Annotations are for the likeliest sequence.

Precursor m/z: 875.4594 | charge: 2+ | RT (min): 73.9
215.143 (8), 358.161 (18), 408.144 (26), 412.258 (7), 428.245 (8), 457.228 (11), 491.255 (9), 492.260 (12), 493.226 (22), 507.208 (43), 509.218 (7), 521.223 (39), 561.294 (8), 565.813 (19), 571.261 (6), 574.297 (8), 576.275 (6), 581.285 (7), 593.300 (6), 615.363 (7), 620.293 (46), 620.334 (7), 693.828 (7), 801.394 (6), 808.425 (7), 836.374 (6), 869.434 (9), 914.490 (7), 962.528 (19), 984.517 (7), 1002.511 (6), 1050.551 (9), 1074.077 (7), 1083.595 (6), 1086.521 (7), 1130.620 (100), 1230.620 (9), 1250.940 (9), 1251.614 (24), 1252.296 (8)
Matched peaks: 358.161 (b3), 493.226 (a4), 507.208 (internal-EDYV), 521.223 (b4), 565.813 (y11^2), 620.293 (b5), 962.528 (y9), 1130.620 (y11)
Top candidate: IEDYVPAFNEGIALAK
Probability correct: 0.90
Chemical formula: C81H124N18O25; Calculated monoisotopic mass: 1748.8985 Da; Error: +3.3 ppm; Matched intensity: 53%; Cleavages seen: 4 of 15; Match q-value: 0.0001; Neutral mass: 1748.904 Da

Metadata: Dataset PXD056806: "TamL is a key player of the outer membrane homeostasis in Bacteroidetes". The biological material was derived from Flavobacterium johnsoniae. Digest: trypsin. Acquired on timsTOF Pro.